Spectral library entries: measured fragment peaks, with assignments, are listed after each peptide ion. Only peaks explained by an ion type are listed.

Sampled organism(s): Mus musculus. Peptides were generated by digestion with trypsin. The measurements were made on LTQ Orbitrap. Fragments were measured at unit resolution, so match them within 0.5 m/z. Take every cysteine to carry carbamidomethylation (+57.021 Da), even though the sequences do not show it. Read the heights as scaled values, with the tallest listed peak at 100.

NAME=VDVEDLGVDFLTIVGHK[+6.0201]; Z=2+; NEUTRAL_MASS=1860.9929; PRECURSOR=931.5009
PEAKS
446.41 12 (y4)
559.52 7 (y5)
652.98 8 (y12++)
660.51 28 (y6)
710.30 13 (b7-H2O)
728.45 21 (b7)
773.73 7 (y7)
775.12 8 (y14++)
809.43 6 (b8-H2O)
824.69 31 (y15++)
873.16 26 (y16-H2O++)
920.55 35 (y8)
922.35 26 (prec-H2O++)
1035.72 81 (y9)
1134.67 19 (y10)
1191.71 100 (y11)
1285.51 6 (b12-H2O)
1304.77 30 (y12)
1419.81 14 (y13)
Certainty: confident, 99%

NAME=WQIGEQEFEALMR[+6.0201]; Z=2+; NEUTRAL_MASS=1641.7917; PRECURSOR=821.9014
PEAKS
298.36 13 (b2-NH3)
312.43 10 (y2)
315.11 21 (b2)
425.33 10 (y3)
428.40 11 (b3)
496.37 19 (y4)
625.47 17 (y5)
664.79 15 (y11++)
725.36 6 (b6-NH3)
742.54 21 (b6)
772.53 21 (y6)
812.95 35 (prec-H2O++)
901.47 18 (y7)
1029.54 30 (y8)
1147.40 9 (b9)
1158.70 13 (y9)
1215.65 85 (y10)
1218.49 9 (b10)
1328.90 100 (y11)
1331.62 12 (b11)
1439.70 7 (y12-NH3)
1462.64 8 (b12)
Certainty: confident, 99%